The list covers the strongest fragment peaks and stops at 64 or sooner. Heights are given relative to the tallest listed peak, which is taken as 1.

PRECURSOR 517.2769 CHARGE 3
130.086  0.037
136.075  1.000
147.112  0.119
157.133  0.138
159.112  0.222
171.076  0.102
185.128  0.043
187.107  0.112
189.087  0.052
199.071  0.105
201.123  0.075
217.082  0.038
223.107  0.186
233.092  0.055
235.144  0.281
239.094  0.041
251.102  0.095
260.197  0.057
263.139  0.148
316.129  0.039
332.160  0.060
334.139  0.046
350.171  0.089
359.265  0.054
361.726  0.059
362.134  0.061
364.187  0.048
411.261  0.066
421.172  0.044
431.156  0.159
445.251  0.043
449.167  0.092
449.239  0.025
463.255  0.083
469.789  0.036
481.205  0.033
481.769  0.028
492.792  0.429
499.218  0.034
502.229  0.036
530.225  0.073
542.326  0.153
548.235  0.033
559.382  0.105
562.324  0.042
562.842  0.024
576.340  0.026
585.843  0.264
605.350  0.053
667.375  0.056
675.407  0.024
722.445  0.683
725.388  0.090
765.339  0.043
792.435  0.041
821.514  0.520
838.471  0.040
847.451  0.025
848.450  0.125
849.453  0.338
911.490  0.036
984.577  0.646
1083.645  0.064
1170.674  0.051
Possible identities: unknown
Neutral mass: 1548.809 Da

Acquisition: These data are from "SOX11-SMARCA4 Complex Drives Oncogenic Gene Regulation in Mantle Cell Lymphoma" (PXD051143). The sample derives from Homo sapiens. Proximity labeling (BioID2) was used to identify nuclear proteins that interact with the SOX11 transcription factor in a mantle cell lymphoma cell line. Cells expressing doxycycline-inducible BioID2-SOX11 fusion or BioID2 alone were biotin-labelled, and biotinylated nuclear proteins were pulled down with streptavidin, with three biological replicates per condition. Sample details: strain: JVM2; material: nuclear protein extract; genotype: BioID2 only (control); treatment: doxycycline 0.1 ug/mL and biotin 50 uM; time: 24 h; extract: streptavidin pull-down of biotinylated proteins. Protease for the digest: trypsin. Fragment spectra were generated by HCD and measured on Orbitrap Fusion Lumos.